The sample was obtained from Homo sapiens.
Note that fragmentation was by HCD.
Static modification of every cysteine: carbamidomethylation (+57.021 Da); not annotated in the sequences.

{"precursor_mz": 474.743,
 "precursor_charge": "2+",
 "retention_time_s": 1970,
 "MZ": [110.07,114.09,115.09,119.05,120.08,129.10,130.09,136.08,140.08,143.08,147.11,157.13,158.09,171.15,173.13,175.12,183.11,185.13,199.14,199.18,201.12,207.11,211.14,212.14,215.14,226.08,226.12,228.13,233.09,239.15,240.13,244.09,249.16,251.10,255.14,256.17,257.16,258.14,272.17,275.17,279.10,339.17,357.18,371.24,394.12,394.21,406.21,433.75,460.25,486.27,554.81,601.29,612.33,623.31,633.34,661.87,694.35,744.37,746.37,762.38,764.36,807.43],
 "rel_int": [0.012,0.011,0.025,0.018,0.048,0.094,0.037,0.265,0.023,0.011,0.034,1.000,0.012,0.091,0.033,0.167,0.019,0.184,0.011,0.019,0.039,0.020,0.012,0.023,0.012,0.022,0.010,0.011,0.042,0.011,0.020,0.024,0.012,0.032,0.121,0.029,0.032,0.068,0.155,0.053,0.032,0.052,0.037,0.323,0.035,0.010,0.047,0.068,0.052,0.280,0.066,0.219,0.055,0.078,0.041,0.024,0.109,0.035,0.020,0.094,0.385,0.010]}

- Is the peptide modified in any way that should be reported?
  No modifications to list.

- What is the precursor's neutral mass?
  Result 947.471 Da; calc: (m/z − 1.00728) × 2.

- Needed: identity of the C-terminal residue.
  Arginine, symbol R.

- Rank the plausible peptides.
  {"AIYDDVPR": "very strong"}

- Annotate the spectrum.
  [(157.13, "a2+"), (764.36, "y6+"), (371.24, "y3+"), (486.27, "y4+"), (136.08, "Y immonium"), (601.29, "y5+"), (185.13, "b2+"), (175.12, "y1+"), (272.17, "y2+"), (255.14, "y2-NH3+"), (394.12, "YDD internal"), (251.10, "YD-CO internal"), (279.10, "YD internal"), (158.09, "y1-NH3+")]